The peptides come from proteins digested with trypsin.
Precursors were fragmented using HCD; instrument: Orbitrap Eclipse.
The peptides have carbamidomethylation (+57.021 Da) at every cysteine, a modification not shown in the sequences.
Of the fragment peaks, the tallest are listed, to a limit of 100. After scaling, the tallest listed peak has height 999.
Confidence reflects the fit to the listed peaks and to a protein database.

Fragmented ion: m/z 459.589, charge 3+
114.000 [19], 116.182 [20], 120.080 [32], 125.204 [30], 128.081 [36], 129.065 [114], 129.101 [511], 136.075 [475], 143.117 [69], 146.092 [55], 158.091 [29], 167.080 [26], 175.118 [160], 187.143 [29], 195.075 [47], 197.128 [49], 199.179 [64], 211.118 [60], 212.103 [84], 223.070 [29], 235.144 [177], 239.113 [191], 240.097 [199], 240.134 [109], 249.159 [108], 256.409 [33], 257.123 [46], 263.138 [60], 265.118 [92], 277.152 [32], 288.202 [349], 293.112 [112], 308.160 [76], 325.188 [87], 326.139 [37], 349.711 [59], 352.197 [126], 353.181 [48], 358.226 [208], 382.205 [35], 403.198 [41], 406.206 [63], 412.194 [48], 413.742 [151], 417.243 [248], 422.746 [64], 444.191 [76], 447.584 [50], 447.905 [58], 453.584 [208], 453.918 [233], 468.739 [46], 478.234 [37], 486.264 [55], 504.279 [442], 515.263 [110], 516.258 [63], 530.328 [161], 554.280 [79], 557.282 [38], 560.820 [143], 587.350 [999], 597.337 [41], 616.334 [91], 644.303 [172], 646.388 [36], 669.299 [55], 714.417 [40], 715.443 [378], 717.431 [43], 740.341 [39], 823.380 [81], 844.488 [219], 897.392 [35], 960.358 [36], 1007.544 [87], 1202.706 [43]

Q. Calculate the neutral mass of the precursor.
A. The expression (m/z − 1.00728) × 3 evaluates to 1375.745 Da.

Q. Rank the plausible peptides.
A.
- QQIYEKGLELR, high

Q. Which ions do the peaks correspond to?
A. 136.075 = imm. Y; 158.091 = y1-NH3+; 175.118 = y1+; 239.113 = b2-H2O+; 240.097 = b2-NH3+; 249.159 = int. IY-CO; 257.123 = b2+; 265.118 = int. YE-CO; 277.152 = int. IY; 288.202 = y2+; 293.112 = int. YE; 349.711 = y6-NH3++; 352.197 = b3-H2O+; 353.181 = b3-NH3+; 358.226 = y6++; 413.742 = y7-H2O++; 417.243 = y3+; 422.746 = y7++; 453.584 = prec-H2O+++; 453.918 = prec-H2O+++ M+1; 504.279 = y8++; 515.263 = b4-H2O+; 530.328 = y4+; 560.820 = y9++; 587.350 = y5+; 616.334 = y10-NH3++; 644.303 = b5-H2O+; 715.443 = y6+; 844.488 = y7+; 1007.544 = y8+

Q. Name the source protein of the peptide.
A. Presequence protease, mitochondrial (PITRM1, Q5JRX3), residues 535 to 545.

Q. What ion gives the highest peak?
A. Peak m/z 587.350 -> y5+: the last 5 residues (GLELR), charge 1+.

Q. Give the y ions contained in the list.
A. y1, y2, y3, y4, y5, y6, y7, y8 and y9.